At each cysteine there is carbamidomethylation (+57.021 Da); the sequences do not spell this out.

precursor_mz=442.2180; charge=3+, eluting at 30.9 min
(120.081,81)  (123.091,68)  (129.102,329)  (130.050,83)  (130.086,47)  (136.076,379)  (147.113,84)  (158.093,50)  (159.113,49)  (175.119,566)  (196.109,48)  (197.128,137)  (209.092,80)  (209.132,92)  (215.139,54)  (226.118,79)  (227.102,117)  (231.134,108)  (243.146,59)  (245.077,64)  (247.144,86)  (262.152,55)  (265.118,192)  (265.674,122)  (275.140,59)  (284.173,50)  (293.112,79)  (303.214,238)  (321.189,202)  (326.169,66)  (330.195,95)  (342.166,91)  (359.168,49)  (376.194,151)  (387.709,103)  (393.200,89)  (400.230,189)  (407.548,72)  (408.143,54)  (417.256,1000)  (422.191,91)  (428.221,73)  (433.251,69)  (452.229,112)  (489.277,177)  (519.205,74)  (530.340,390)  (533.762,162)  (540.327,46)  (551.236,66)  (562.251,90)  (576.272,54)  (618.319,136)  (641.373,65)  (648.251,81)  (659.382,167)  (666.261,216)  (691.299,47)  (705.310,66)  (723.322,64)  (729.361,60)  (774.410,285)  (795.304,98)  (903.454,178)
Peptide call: (+43.01)-SKYEDEINKR
Est. probability: 90%
Molecular formula: C55H89N17O21
Intensity explained: 57%
Stretches of unproven order: S1-K2
Annotation:
m/z 136.076: Y immonium
m/z 158.093: y(1)-NH3
m/z 175.119: y(1)
m/z 209.132: y(3)++
m/z 243.146: internal NK
m/z 245.077: internal ED
m/z 265.118: internal YE-CO
m/z 265.674: y(4)++
m/z 293.112: internal YE
m/z 303.214: y(2)
m/z 321.189: y(5)-H2O++
m/z 330.195: y(5)++
m/z 387.709: y(6)++
m/z 400.230: y(3)-NH3
m/z 408.143: internal YED
m/z 417.256: y(3)
m/z 452.229: y(7)++
m/z 530.340: y(4)
m/z 533.762: y(8)++
m/z 641.373: y(5)-H2O
m/z 659.382: y(5)
m/z 774.410: y(6)
m/z 903.454: y(7)

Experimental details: In terms of species, the sample is from Homo sapiens. The sample: clinical group: histologically normal; time: adult; material: CD8+ T cells; extract: SDS-PAGE gel protein fractionation; method: gel fractionation, LTQ Orbitrap Elite; fraction: 01. The enzyme used for digestion was trypsin. Precursors were fragmented using HCD.